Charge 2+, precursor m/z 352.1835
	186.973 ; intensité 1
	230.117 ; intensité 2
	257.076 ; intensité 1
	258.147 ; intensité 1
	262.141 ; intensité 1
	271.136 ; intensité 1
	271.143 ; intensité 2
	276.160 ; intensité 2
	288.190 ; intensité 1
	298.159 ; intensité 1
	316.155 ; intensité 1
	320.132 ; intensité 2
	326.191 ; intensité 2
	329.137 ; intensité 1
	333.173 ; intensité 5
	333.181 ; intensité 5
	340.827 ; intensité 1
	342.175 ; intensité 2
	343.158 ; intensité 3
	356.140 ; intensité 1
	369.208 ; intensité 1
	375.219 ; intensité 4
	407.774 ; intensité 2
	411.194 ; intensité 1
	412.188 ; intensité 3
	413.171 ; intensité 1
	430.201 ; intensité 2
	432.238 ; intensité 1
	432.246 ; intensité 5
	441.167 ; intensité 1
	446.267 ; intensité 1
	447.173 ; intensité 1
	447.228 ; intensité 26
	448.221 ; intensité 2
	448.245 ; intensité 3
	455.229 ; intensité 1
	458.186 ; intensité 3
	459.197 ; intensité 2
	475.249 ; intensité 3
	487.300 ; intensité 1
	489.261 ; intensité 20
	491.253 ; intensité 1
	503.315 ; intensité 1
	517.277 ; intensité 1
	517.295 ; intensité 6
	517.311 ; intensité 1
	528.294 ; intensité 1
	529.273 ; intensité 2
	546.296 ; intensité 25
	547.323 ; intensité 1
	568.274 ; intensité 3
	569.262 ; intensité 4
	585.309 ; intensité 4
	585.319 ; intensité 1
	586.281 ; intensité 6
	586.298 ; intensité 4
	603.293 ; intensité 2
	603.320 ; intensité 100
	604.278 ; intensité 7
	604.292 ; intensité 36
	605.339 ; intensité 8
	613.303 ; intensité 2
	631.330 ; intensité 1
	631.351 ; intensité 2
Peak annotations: y6 = 604.292, y5 = 489.261, y6-H2O = 586.281, y3 = 333.173, y4 = 432.246, int GVGE = 343.158, y2 = 276.160, y2-H2O = 258.147, y3-NH3 = 316.155
Possible peptides:
1) VDGVGEK, near certain
Modifications: none
Precursor error: -3.4 ppm
Share of listed intensity explained: 23%
Bond coverage: 5 of 6
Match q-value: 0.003
From protein: Chaperonin GroEL (groEL, P0CAT9)
Position in protein: 333-339
Protein's organism: Caulobacter vibrioides
Observed mass: 702.352 Da
Residues whose order the peaks leave open: E6-K7

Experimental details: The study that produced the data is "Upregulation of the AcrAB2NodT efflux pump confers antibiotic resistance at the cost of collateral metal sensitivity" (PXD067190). The sample derives from Caulobacter vibrioides. The study asks what physiological cost comes from constitutive upregulation of the AcrAB2NodT efflux pump in a Caulobacter vibrioides tipR deletion mutant, which is sensitive to copper and other transition metals. Whole-cell proteomes of exponential-phase cultures, treated with copper for one hour, were analysed by LC-MS/MS. Experimental condition: material: whole cells (total protein fraction). Cleavage enzyme: trypsin. The mass spectrometer was timsTOF Pro.